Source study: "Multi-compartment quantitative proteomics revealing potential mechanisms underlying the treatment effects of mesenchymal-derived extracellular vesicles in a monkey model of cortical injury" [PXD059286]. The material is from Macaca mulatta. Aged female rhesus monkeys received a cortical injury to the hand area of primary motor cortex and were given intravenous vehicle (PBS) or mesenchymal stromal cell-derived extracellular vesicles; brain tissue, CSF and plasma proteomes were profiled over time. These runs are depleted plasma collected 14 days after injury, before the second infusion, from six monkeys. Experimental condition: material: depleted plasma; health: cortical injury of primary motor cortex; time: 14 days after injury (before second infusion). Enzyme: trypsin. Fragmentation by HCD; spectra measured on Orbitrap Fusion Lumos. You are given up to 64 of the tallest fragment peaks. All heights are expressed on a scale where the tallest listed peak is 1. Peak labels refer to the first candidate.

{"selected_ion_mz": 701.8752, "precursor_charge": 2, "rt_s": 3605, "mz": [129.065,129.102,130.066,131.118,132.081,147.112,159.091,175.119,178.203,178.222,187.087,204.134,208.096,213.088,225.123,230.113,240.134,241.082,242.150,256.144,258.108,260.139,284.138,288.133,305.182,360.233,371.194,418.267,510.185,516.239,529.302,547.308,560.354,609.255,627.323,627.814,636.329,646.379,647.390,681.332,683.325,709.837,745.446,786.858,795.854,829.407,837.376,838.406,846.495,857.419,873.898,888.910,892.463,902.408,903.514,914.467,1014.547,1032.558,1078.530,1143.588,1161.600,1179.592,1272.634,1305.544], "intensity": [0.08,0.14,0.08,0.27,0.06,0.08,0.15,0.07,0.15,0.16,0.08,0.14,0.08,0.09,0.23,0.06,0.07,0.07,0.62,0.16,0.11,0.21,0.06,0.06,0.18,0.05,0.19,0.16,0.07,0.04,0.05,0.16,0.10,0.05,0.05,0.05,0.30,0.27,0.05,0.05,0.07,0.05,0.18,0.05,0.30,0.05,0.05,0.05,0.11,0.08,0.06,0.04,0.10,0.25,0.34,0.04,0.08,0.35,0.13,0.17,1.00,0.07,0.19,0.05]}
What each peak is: 147.112 y1; 204.134 y2; 305.182 y3; 418.267 y4; 547.308 y5; 646.379 y6; 745.446 y7; 846.495 y8; 903.514 y9; 1032.558 y10; 1161.600 y11; 242.150 b2; 371.194 b3; 129.102 y1-18; 529.302 y5-18; 1014.547 y10-18; 1143.588 y11-18; 1272.634 y12-17; 636.329 y12-18^2; 225.123 b2-17; 230.113 int. QE-28; 258.108 int. QE
Top hit: IQEEGTVVELTGK
Probability: 0.99
Other candidates: none
Formula: C60H103N15O23
Monoisotopic mass: 1401.7351 Da
Precursor error: +0.5 ppm
Explained intensity: 57%
Backbone bonds with an ion: 11 of 12
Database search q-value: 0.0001
Precursor neutral mass: 1401.736 Da